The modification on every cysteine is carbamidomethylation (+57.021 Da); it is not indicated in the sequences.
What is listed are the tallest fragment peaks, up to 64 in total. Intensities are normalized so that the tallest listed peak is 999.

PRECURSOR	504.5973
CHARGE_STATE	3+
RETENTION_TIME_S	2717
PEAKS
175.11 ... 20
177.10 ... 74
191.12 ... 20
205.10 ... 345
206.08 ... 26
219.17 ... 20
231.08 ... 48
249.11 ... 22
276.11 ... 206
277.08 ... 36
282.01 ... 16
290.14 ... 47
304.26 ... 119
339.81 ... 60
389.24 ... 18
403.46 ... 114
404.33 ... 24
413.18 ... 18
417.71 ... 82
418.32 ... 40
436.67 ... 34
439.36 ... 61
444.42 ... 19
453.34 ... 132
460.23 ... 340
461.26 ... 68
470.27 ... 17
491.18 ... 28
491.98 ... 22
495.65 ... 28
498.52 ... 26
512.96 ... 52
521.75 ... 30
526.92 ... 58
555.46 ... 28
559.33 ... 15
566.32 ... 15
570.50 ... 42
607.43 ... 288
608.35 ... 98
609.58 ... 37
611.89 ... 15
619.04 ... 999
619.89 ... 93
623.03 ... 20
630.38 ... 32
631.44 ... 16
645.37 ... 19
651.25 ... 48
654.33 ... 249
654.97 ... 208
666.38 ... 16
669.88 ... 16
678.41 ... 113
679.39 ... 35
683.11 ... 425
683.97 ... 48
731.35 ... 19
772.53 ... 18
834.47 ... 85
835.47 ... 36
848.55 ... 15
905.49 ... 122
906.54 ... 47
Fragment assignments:
y2	290.14
y3	403.46
y4	460.23
y6	678.41
y6(2+)	339.81
y10(2+)	521.75
y11(2+)	570.50
y12(2+)	619.04
y13(2+)	654.33
y14(2+)	683.11
b2	205.10
b3	276.11
b9	834.47
b9(2+)	417.71
b11(2+)	526.92
b12(2+)	555.46
a2	177.10
b6(2+) or y5(2+)	304.26
y9(2+) or b10(2+)	453.34
y5 or b6	607.43
y9 or b10	905.49
y3 isotope	404.33
y4 isotope	461.26
y6 isotope	679.39
b9 isotope	835.47
ID: FGAPPHGGIAFGLDR, high
Error: +1.3 ppm
Intensity explained: 75%
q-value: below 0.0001
Protein match: Aspartate--tRNA(Asp/Asn) ligase (aspS, U1FEL5)
Position in protein: 526-540
Observed mass: 1510.770 Da

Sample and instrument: The biological material was derived from Cutibacterium granulosum DSM 20700. Proteins were digested with trypsin. MS2 spectra: CID, acquired on Orbitrap Fusion Lumos. Low-resolution MS/MS; allow 0.5 m/z on fragment masses.